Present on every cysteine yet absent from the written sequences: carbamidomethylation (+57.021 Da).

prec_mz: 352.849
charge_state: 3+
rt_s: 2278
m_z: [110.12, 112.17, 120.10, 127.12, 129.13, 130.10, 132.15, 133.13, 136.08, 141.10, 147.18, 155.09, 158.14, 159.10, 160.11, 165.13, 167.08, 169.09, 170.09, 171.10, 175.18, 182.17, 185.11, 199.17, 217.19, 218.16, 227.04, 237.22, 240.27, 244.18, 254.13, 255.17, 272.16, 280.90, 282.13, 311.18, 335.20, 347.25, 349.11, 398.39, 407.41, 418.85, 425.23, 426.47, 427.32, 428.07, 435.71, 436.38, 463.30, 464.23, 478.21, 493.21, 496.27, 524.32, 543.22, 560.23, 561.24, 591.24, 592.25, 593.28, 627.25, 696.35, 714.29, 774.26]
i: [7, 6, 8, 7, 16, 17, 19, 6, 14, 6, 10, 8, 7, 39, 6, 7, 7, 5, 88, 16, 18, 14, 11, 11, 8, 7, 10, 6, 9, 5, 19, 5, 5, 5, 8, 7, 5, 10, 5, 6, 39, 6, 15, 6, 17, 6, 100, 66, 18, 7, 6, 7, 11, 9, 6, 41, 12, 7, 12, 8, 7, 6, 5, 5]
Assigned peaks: 175.18 -> y(1) | 463.30 -> y(4) | 560.23 -> y(5) | 280.90 -> y(5)²⁺ | 407.41 -> y(7)²⁺ | 435.71 -> y(8)²⁺ | 244.18 -> b(2) | 158.14 -> y(1)-NH3 | 240.27 -> b(4)-H2O²⁺ | 347.25 -> parent-H2O³⁺ | 159.10 -> imm. W | 464.23 -> y(4)+i | 561.24 -> y(5)+i
Rank 1: WGPRPSSNR [near certain]
Formula: C45H69N17O13 | Matched intensity: 35% | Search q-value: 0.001 | Source protein: Protein PRRC2C (Prrc2c, Q3TLH4) | Position in protein: 968-976 | Species: Mus musculus | Observed mass: 1055.525 Da | Order not shown by the fragments: P3-R4, S6-N8

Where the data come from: Source organism: Mus musculus. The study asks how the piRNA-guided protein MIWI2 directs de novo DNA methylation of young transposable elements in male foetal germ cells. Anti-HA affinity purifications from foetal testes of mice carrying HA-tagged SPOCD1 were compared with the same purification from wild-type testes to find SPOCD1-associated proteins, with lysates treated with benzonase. Sample conditions: material: foetal testis; time: embryonic day 16.5; genotype: Spocd1 HA-tagged (Spocd1HA/+); treatment: benzonase; extract: anti-HA immunoprecipitation. Digestion was done with trypsin. The fragmentation method was HCD, and the measurements were made on Orbitrap Fusion Lumos. Fragments were measured at unit resolution, so match them within 0.5 m/z.